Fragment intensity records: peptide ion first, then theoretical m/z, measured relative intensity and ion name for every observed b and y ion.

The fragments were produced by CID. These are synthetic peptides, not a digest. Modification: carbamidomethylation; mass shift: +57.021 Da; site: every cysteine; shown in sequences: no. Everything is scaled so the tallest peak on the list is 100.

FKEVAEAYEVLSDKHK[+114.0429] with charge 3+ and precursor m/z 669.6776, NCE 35
  261.156,4 [y(1)+]
  263.658,2 [y(3)++]
  276.171,13 [b(2)+]
  352.684,1 [b(6)++]
  364.688,3 [y(5)++]
  388.203,2 [b(7)++]
  398.215,1 [y(2)+]
  405.213,10 [b(3)+]
  421.230,3 [y(6)++]
  469.735,2 [b(8)++]
  470.764,7 [y(7)++]
  504.282,7 [b(4)+]
  526.310,8 [y(3)+]
  534.256,6 [b(9)++]
  535.285,2 [y(8)++]
  575.319,3 [b(5)+]
  583.790,4 [b(10)++]
  616.817,4 [y(9)++]
  640.332,5 [b(11)++]
  641.337,21 [y(4)+]
  652.336,29 [y(10)++]
  683.848,2 [b(12)++]
  704.361,8 [b(6)+]
  716.857,9 [y(11)++]
  728.369,22 [y(5)+]
  741.362,3 [b(13)++]
  752.376,37 [y(12)++]
  775.398,5 [b(7)+]
  801.910,27 [y(13)++]
  805.409,2 [b(14)++]
  841.453,16 [y(6)+]
  866.431,100 [y(14)++]
  873.938,2 [b(15)++]
  930.479,13 [y(15)++]
  938.462,3 [b(8)+]
  940.521,8 [y(7)+]
  1067.504,4 [b(9)+]
  1069.564,3 [y(8)+]
  1166.573,4 [b(10)+]
  1232.627,2 [y(9)+]
  1303.664,1 [y(10)+]

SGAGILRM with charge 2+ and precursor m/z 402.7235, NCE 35
  145.061,10 [b(2)+]
  150.058,8 [y(1)+]
  216.098,16 [b(3)+]
  273.119,10 [b(4)+]
  306.159,15 [y(2)+]
  328.198,12 [b(7)++]
  330.697,21 [y(6)++]
  359.207,6 [y(7)++]
  386.203,57 [b(5)+]
  419.243,100 [y(3)+]
  499.287,7 [b(6)+]
  532.328,16 [y(4)+]
  589.349,47 [y(5)+]
  655.389,22 [b(7)+]
  660.386,14 [y(6)+]
  717.408,2 [y(7)+]

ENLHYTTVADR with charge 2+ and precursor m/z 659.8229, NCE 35
  244.093,6 [b(2)+]
  290.146,3 [y(2)+]
  357.177,3 [b(3)+]
  361.183,12 [y(3)+]
  430.201,1 [b(7)++]
  460.251,8 [y(4)+]
  481.738,53 [y(8)++]
  494.236,21 [b(4)+]
  515.254,1 [b(9)++]
  538.280,24 [y(9)++]
  561.299,17 [y(5)+]
  572.767,3 [b(10)++]
  595.302,17 [y(10)++]
  662.347,3 [y(6)+]
  758.347,4 [b(6)+]
  825.410,100 [y(7)+]
  859.394,3 [b(7)+]
  958.463,5 [b(8)+]
  962.469,39 [y(8)+]
  1029.500,3 [b(9)+]
  1075.553,5 [y(9)+]
  1144.527,12 [b(10)+]

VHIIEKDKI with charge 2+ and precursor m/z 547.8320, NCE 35
  237.135,33 [b(2)+]
  260.197,4 [y(2)+]
  316.684,2 [y(5)++]
  350.219,29 [b(3)+]
  360.724,3 [b(6)++]
  373.226,1 [y(6)++]
  375.224,3 [y(3)+]
  418.237,4 [b(7)++]
  429.768,5 [y(7)++]
  463.303,7 [b(4)+]
  482.285,100 [b(8)++]
  498.298,34 [y(8)++]
  503.319,13 [y(4)+]
  592.345,4 [b(5)+]
  632.361,7 [y(5)+]
  720.440,3 [b(6)+]
  745.445,25 [y(6)+]
  835.467,10 [b(7)+]
  858.529,41 [y(7)+]
  963.562,3 [b(8)+]

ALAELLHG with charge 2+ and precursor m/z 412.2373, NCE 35
  185.128,34 [b(2)+]
  213.098,4 [y(2)+]
  256.166,7 [b(3)+]
  320.177,6 [y(6)++]
  326.182,7 [y(3)+]
  374.721,7 [b(7)++]
  376.719,4 [y(7)++]
  385.208,5 [b(4)+]
  439.266,6 [y(4)+]
  498.292,4 [b(5)+]
  568.309,13 [y(5)+]
  611.376,3 [b(6)+]
  639.346,100 [y(6)+]
  752.430,1 [y(7)+]

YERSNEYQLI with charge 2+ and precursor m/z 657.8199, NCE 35
  245.186,7 [y(2)+]
  293.113,2 [b(2)+]
  373.245,3 [y(3)+]
  449.214,4 [b(3)+]
  471.701,2 [b(7)++]
  511.767,20 [y(8)++]
  536.308,25 [y(4)+]
  592.273,100 [b(9)++]
  650.289,2 [b(5)+]
  779.332,7 [b(6)+]
  942.395,8 [b(7)+]
  1022.527,2 [y(8)+]
  1070.454,23 [b(8)+]
  1183.538,3 [b(9)+]

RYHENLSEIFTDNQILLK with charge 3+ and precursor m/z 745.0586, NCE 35
  260.197,8 [y(2)+]
  350.662,7 [b(5)++]
  373.281,13 [y(3)+]
  407.204,8 [b(6)++]
  450.720,8 [b(7)++]
  457.231,3 [b(3)+]
  472.774,3 [y(8)++]
  486.365,10 [y(4)+]
  515.241,93 [b(8)++]
  546.308,12 [y(9)++]
  571.783,56 [b(9)++]
  586.273,2 [b(4)+]
  602.850,6 [y(10)++]
  614.424,4 [y(5)+]
  645.317,37 [b(10)++]
  695.841,34 [b(11)++]
  700.316,4 [b(5)+]
  710.888,2 [y(12)++]
  728.466,12 [y(6)+]
  753.355,5 [b(12)++]
  810.376,7 [b(13)++]
  813.400,6 [b(6)+]
  843.493,30 [y(7)+]
  874.405,23 [b(14)++]
  900.432,4 [b(7)+]
  930.947,53 [b(15)++]
  944.541,56 [y(8)+]
  987.489,73 [b(16)++]
  1029.475,20 [b(8)+]
  1044.031,100 [b(17)++]
  1091.609,47 [y(9)+]
  1142.559,15 [b(9)+]
  1204.694,7 [y(10)+]
  1289.627,2 [b(10)+]
  1333.736,2 [y(11)+]
  1420.768,1 [y(12)+]

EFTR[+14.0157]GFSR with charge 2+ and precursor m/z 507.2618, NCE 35
  175.119,14 [y(1)+]
  262.151,6 [y(2)+]
  277.118,3 [b(2)+]
  303.156,3 [b(5)++]
  318.682,6 [y(5)++]
  369.206,7 [y(6)++]
  376.690,1 [b(6)++]
  378.166,2 [b(3)+]
  409.219,8 [y(3)+]
  420.206,6 [b(7)++]
  442.741,100 [y(7)++]
  466.241,49 [y(4)+]
  548.283,4 [b(4)+]
  605.304,5 [b(5)+]
  737.405,2 [y(6)+]
  752.373,6 [b(6)+]
  839.405,17 [b(7)+]

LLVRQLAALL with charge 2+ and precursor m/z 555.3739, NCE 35
  245.186,8 [y(2)+]
  316.223,3 [y(3)+]
  387.260,3 [y(4)+]
  397.766,1 [b(7)++]
  433.285,33 [b(8)++]
  442.290,2 [y(8)++]
  482.345,4 [b(4)+]
  489.827,100 [b(9)++]
  498.832,1 [y(9)++]
  610.404,1 [b(5)+]
  723.488,9 [b(6)+]
  784.504,1 [y(7)+]
  794.525,12 [b(7)+]
  865.562,44 [b(8)+]
  883.572,3 [y(8)+]
  978.646,5 [b(9)+]

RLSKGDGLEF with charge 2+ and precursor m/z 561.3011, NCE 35
  166.086,6 [y(1)+]
  270.192,8 [b(2)+]
  295.129,5 [y(2)+]
  329.188,6 [b(6)++]
  357.224,10 [b(3)+]
  414.240,14 [b(8)++]
  426.709,1 [y(8)++]
  465.234,71 [y(4)+]
  478.762,100 [b(9)++]
  485.319,18 [b(4)+]
  542.341,11 [b(5)+]
  637.283,14 [y(6)+]
  657.368,35 [b(6)+]
  714.389,7 [b(7)+]
  765.378,2 [y(7)+]
  827.473,41 [b(8)+]
  852.410,2 [y(8)+]
  956.516,7 [b(9)+]
  965.494,2 [y(9)+]

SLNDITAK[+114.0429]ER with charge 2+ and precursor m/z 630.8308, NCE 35
  201.123,3 [b(2)+]
  304.162,13 [y(2)+]
  315.166,2 [b(3)+]
  416.238,1 [y(6)++]
  430.193,18 [b(4)+]
  473.751,2 [y(7)++]
  530.773,44 [y(8)++]
  543.277,17 [b(5)+]
  543.775,3 [b(9)++]
  546.299,26 [y(3)+]
  587.315,3 [y(9)++]
  617.337,32 [y(4)+]
  644.325,4 [b(6)+]
  715.362,4 [b(7)+]
  718.384,100 [y(5)+]
  831.468,20 [y(6)+]
  946.495,14 [y(7)+]
  957.500,9 [b(8)+]
  1060.538,11 [y(8)+]
  1086.543,5 [b(9)+]

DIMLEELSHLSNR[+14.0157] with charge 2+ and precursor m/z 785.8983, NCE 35
  229.118,4 [b(2)+]
  303.178,4 [y(2)+]
  360.159,23 [b(3)+]
  390.210,26 [y(3)+]
  420.738,1 [y(7)++]
  473.243,8 [b(4)+]
  485.259,7 [y(8)++]
  503.294,40 [y(4)+]
  549.781,11 [y(9)++]
  602.285,11 [b(5)+]
  606.323,39 [y(10)++]
  634.813,1 [b(11)++]
  640.353,58 [y(5)+]
  671.843,35 [y(11)++]
  691.835,3 [b(12)++]
  727.385,100 [y(6)+]
  728.385,62 [y(12)++]
  731.328,30 [b(6)+]
  840.469,46 [y(7)+]
  844.412,12 [b(7)+]
  931.444,8 [b(8)+]
  969.511,50 [y(8)+]
  1068.503,10 [b(9)+]
  1098.554,46 [y(9)+]
  1181.587,24 [b(10)+]
  1211.638,17 [y(10)+]
  1268.619,6 [b(11)+]
  1342.678,5 [y(11)+]
  1382.662,6 [b(12)+]

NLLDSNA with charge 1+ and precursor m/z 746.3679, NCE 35
  228.134,12 [b(2)+]
  291.130,6 [y(3)+]
  341.218,69 [b(3)+]
  406.157,33 [y(4)+]
  456.245,62 [b(4)+]
  519.241,74 [y(5)+]
  543.277,88 [b(5)+]
  632.325,18 [y(6)+]
  657.320,100 [b(6)+]